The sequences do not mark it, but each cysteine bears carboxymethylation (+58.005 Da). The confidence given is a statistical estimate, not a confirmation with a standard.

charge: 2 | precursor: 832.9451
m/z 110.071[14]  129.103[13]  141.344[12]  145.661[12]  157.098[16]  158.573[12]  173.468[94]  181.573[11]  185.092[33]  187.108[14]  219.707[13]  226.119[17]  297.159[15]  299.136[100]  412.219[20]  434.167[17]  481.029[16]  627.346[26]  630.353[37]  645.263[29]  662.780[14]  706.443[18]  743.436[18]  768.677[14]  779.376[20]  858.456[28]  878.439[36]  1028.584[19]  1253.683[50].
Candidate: (+27.99)-GVNLPGAAVDLPAVSEK
Est. probability: 35%
Runners-up: anything else (prob. 65%)
Matched peaks:
ion	m/z
y6	630.353
y7	743.436
y8	858.456
y10	1028.584
y13	1253.683
y13++	627.346
b2	185.092
b3	299.136
b4	412.219
y1-H2O	129.103
a2	157.098
internal VS	187.108
internal PGA	226.119
internal PGAA	297.159

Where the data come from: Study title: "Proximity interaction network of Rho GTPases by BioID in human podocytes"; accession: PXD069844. The sample was prepared from Homo sapiens. The sample: material: immortalized podocytes, streptavidin pulldown. Proteolytic enzyme: trypsin. The peptides were measured on Orbitrap Fusion.